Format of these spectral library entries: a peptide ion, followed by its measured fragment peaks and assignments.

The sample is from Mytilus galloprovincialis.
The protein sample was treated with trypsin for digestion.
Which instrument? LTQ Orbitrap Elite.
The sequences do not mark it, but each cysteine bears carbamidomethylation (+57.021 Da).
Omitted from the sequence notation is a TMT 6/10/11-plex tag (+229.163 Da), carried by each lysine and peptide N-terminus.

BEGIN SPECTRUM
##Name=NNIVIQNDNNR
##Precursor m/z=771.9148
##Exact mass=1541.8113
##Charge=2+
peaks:
m/z: 175.119 relInt: 5 label: y1
m/z: 188.160 relInt: 2
m/z: 230.170 relInt: 16 label: tag ion
m/z: 251.248 relInt: 9
m/z: 253.255 relInt: 11
m/z: 255.248 relInt: 12
m/z: 255.261 relInt: 12
m/z: 257.255 relInt: 13
m/z: 257.268 relInt: 13
m/z: 259.262 relInt: 16
m/z: 259.274 relInt: 14
m/z: 261.269 relInt: 21
m/z: 272.135 relInt: 3 label: y2-NH3
m/z: 289.162 relInt: 2 label: y2
m/z: 316.219 relInt: 3 label: a1
m/z: 327.203 relInt: 2 label: internal-NIV
m/z: 344.213 relInt: 7 label: b1
m/z: 351.312 relInt: 2
m/z: 359.213 relInt: 2
m/z: 403.205 relInt: 13 label: y3
m/z: 430.261 relInt: 4 label: a2
m/z: 444.562 relInt: 8
m/z: 445.627 relInt: 4
m/z: 445.789 relInt: 100
m/z: 458.257 relInt: 14 label: b2
m/z: 519.245 relInt: 6
m/z: 543.345 relInt: 7 label: a3
m/z: 571.340 relInt: 13 label: b3
m/z: 590.316 relInt: 5
m/z: 618.317 relInt: 4
m/z: 642.415 relInt: 2 label: a4
m/z: 670.408 relInt: 13 label: b4
m/z: 783.489 relInt: 3 label: b5
m/z: 873.417 relInt: 5 label: y7
m/z: 972.483 relInt: 5 label: y8
m/z: 1199.607 relInt: 2 label: y10
m/z: 1313.635 relInt: 2
m/z: 1367.660 relInt: 2
m/z: 1384.687 relInt: 10
m/z: 1386.708 relInt: 9
END SPECTRUM
Certainty: 99%

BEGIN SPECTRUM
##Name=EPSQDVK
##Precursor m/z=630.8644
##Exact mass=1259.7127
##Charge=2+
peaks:
m/z: 173.150 relInt: 10
m/z: 175.156 relInt: 4
m/z: 186.153 relInt: 8
m/z: 188.160 relInt: 5
m/z: 230.170 relInt: 93 label: tag ion
m/z: 251.247 relInt: 92
m/z: 253.242 relInt: 95
m/z: 255.248 relInt: 100
m/z: 255.261 relInt: 78
m/z: 257.255 relInt: 44
m/z: 257.268 relInt: 38
m/z: 259.262 relInt: 37
m/z: 261.269 relInt: 36
m/z: 295.140 relInt: 5 label: internal-PSQ-H2O
m/z: 313.151 relInt: 4 label: internal-PSQ
m/z: 331.125 relInt: 3 label: internal-SQD
m/z: 331.218 relInt: 49 label: a1
m/z: 351.311 relInt: 4
m/z: 359.213 relInt: 48 label: b1
m/z: 376.276 relInt: 26 label: y1
m/z: 428.177 relInt: 15 label: internal-PSQD
m/z: 456.266 relInt: 3 label: b2
m/z: 475.344 relInt: 36 label: y2
m/z: 499.252 relInt: 4
m/z: 515.301 relInt: 4 label: a3
m/z: 543.300 relInt: 5 label: b3
m/z: 590.371 relInt: 17 label: y3
m/z: 643.361 relInt: 5
m/z: 701.404 relInt: 5 label: y4-NH3
m/z: 718.431 relInt: 6 label: y4
m/z: 747.397 relInt: 6
m/z: 748.390 relInt: 4
m/z: 786.383 relInt: 31 label: b5
m/z: 805.462 relInt: 12 label: y5
m/z: 902.515 relInt: 48 label: y6
m/z: 1031.555 relInt: 4
m/z: 1102.601 relInt: 5
m/z: 1103.595 relInt: 15
m/z: 1105.606 relInt: 29
m/z: 1260.720 relInt: 21 label: prec
END SPECTRUM
Certainty: 99%